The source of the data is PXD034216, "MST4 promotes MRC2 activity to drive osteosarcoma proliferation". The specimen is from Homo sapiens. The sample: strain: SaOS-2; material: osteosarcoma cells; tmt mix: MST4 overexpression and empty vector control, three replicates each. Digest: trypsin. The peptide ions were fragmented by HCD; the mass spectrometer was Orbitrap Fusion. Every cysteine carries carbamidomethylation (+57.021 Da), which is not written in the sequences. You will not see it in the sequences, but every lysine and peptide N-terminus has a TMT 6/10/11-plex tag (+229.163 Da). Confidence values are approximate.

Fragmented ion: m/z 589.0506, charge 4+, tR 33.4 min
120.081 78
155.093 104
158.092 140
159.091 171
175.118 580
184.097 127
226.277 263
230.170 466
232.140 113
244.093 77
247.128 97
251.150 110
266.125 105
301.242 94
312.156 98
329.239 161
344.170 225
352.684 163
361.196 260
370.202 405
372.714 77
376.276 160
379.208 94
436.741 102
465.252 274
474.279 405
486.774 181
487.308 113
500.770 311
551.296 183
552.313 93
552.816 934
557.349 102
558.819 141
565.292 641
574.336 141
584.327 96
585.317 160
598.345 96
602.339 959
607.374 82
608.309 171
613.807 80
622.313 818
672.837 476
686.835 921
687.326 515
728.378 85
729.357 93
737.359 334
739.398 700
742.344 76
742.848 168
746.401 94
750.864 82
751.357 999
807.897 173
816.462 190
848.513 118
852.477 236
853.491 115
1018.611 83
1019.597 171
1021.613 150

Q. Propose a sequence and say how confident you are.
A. TRQEQGAENEELHQLWR - almost certain, 99%

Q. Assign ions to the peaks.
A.
751.36 b11++
602.34 y4
686.84 b10++
622.31 b9++
739.40 y5
565.29 b8++
175.12 y1
230.17 tag ion
370.20 y5++
474.28 y3
500.77 b7++
465.25 b6++
361.20 y2
852.48 y6
344.17 y2-NH3
807.90 b12++
159.09 imm. W
742.85 b11-NH3++
585.32 y4-NH3
158.09 y1-NH3
251.15 internal-LH
266.13 internal-HQ
436.74 b5++
598.35 b3-NH3
584.33 y4-H2O
379.21 internal-LHQ
244.09 internal-EN
372.71 b4++
742.34 b11-H2O++